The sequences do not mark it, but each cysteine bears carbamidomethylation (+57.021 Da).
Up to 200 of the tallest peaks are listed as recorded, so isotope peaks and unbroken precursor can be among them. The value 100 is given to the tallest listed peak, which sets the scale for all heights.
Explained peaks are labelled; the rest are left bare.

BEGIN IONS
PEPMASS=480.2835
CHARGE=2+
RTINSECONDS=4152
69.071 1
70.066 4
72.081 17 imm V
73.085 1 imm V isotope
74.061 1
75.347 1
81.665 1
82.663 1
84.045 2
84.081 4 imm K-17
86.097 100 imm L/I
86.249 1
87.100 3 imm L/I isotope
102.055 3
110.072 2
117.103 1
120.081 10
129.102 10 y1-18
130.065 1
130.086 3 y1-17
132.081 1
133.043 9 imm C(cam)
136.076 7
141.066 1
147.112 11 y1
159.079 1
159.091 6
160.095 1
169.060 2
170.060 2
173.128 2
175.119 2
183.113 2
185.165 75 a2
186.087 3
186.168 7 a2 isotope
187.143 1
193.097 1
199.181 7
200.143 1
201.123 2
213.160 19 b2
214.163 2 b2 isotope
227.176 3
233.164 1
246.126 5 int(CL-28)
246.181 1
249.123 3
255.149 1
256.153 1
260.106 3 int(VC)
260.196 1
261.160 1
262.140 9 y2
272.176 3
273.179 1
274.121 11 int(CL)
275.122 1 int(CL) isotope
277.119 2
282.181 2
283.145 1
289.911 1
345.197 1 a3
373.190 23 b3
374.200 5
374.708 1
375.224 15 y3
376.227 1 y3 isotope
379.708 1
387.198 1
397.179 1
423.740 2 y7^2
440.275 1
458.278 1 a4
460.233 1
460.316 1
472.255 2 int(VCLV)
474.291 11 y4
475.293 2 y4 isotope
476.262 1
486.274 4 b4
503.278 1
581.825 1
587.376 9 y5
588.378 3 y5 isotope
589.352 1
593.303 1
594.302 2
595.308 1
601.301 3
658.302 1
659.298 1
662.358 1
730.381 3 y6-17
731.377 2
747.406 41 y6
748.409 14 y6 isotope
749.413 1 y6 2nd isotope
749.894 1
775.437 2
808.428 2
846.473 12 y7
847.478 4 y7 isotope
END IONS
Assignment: IVCLVLDK (high, 99%)
Modified residues: only the fixed ones; Calculated monoisotopic mass: 958.5521 Da; Error: +0.3 ppm; Matched intensity: 78%; Backbone bonds with an ion: 7 of 7; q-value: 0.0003; Observed mass: 958.552 Da; Residues whose order the peaks leave open: none

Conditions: The peptides come from proteins digested with trypsin.